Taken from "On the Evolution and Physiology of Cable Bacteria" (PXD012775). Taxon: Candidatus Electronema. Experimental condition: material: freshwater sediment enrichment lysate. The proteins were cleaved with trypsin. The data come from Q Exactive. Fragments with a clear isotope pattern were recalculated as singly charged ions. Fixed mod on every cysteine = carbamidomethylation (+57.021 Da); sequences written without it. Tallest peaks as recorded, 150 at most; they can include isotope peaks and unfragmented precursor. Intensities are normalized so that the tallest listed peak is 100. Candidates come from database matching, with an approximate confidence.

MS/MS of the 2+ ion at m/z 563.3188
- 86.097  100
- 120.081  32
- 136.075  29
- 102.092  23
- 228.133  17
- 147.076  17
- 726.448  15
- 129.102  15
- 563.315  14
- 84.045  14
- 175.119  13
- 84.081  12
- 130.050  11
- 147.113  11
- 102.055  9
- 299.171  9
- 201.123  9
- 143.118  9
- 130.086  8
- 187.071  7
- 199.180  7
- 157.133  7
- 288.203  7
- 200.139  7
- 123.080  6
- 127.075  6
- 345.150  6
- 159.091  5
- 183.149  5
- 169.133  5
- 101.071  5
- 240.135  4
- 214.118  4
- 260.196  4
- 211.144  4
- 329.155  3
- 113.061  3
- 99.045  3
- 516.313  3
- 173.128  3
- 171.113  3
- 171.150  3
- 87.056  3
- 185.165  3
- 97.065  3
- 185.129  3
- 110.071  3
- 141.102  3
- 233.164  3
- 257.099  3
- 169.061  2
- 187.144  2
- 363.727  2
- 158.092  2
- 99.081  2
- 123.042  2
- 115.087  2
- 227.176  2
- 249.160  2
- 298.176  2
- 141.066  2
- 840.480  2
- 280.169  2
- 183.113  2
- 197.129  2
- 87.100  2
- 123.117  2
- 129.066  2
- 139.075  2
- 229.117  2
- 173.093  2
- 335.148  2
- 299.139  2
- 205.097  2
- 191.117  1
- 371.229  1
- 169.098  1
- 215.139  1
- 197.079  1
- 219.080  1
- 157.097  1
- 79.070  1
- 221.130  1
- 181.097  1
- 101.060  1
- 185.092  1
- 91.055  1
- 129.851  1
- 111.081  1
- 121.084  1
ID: EGVNPLVELR, secure
Error: +3.6 ppm; Matched intensity: 34%
Fragment ions: 84.045 -> E-H2O immonium; 86.097 -> L/I immonium; 87.056 -> N immonium; 87.100 -> L/I immonium iso1; 102.055 -> a1+; 158.092 -> y1-NH3+; 169.061 -> b2-H2O+; 175.119 -> y1+; 187.071 -> b2+; 288.203 -> y2+; 363.727 -> y6++; 516.313 -> y4+; 563.315 -> prec++; 726.448 -> y6+